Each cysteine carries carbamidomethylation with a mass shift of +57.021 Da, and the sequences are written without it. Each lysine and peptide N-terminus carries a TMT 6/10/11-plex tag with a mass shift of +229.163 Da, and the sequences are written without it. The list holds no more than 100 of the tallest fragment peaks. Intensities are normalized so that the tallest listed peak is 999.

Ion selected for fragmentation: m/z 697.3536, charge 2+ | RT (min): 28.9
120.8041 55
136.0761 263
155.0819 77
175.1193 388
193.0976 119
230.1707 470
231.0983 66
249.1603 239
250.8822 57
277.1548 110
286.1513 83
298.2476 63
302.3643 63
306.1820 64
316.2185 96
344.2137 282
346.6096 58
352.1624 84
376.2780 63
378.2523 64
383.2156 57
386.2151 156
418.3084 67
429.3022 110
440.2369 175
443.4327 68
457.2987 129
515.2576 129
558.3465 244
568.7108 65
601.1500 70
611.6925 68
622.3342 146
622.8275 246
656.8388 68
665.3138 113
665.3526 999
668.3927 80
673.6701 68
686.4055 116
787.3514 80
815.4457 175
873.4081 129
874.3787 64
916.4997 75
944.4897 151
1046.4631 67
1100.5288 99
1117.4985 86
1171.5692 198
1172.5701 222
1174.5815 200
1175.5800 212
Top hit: NLTQEEM(ox)QR (very strong, 99%)
Mods: oxidation on M7
Monoisotopic mass: 1392.6870 Da
Mass error: +4.0 ppm
Share of listed intensity explained: 50%
Cleavages seen: 7 of 8
From protein: Eukaryotic translation initiation factor 3 subunit A (Eif3a, P23116)
Residues: 309-317
Measured neutral mass: 1392.693 Da
Order not fixed by the main ion series: M7-Q8
Ions assigned: {"175.12": "y1", "230.17": "intact tag", "286.15": "y2-NH3", "316.22": "a1", "344.21": "b1", "386.22": "y3-CH4SO", "429.30": "a2", "457.30": "b2", "515.26": "y4-CH4SO", "558.35": "b3", "665.35": "precursor-CH4SO++", "668.39": "b4-H2O", "686.41": "b4", "815.45": "b5", "873.41": "y7-CH4SO", "916.50": "a6", "944.49": "b6"}

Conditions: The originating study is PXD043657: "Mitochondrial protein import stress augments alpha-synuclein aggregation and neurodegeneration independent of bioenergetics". The sample was sourced from Mus musculus. Experimental condition: material: spinal cord, Triton X-100 insoluble fraction; extract: 0.5% Triton X-100 insoluble fraction. Proteolysis: trypsin. These spectra were measured on Orbitrap Fusion Lumos.